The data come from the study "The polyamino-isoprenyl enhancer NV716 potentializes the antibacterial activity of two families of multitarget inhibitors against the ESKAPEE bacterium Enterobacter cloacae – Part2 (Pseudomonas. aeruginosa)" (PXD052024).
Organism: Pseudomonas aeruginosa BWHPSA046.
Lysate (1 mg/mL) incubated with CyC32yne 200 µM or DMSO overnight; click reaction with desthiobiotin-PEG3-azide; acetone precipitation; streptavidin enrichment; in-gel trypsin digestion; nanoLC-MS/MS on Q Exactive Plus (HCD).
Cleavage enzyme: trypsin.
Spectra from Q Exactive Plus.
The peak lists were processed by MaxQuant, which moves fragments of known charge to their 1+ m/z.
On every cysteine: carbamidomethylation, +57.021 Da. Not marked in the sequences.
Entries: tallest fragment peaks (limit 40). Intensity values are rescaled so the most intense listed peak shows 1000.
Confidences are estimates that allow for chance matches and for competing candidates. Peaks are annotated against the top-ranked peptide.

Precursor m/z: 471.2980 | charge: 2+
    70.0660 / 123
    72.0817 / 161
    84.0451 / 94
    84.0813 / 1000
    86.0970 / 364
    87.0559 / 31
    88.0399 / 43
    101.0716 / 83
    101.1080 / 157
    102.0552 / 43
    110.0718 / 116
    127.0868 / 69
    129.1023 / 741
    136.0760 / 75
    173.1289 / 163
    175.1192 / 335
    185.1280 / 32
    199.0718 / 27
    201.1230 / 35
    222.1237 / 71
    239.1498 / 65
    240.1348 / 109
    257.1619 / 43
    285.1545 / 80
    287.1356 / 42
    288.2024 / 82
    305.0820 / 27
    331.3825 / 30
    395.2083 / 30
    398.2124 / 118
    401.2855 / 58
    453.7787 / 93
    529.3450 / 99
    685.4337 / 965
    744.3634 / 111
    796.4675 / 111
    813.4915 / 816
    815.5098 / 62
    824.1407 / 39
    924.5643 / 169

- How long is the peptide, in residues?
  Peptide length = 8 residues.

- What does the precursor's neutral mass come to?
  Neutral mass = 2 × (m/z − 1.00728) = 940.581 Da.

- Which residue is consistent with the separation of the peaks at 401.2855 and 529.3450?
  Taking the difference yields 128.0595, in agreement with glutamine (Q), residue mass 128.0586.

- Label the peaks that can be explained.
  175.1192 [y1] | 288.2024 [y2] | 401.2855 [y3] | 529.3450 [y4] | 685.4337 [y6] | 813.4915 [y7] | 257.1619 [b2] | 796.4675 [y7-NH3] | 239.1498 [b2-H2O] | 240.1348 [b2-NH3] | 101.1080 [a1] | 285.1545 [internal-QGV] | 72.0817 [imm V] | 84.0451 [imm Q-NH3] | 84.0813 [imm K-NH3] | 86.0970 [imm L/I] | 101.0716 [imm Q]

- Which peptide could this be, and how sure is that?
  KQGVQIIR 99%

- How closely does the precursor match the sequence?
  Error in ppm: -0.4 (calculated m/z 471.2982).

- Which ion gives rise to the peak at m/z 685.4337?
  m/z 685.4337 is identified as y6, representing the last 6 residues (GVQIIR), charge 1+.

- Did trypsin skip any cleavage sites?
  Yes, 1; the enzyme did not cut after K1.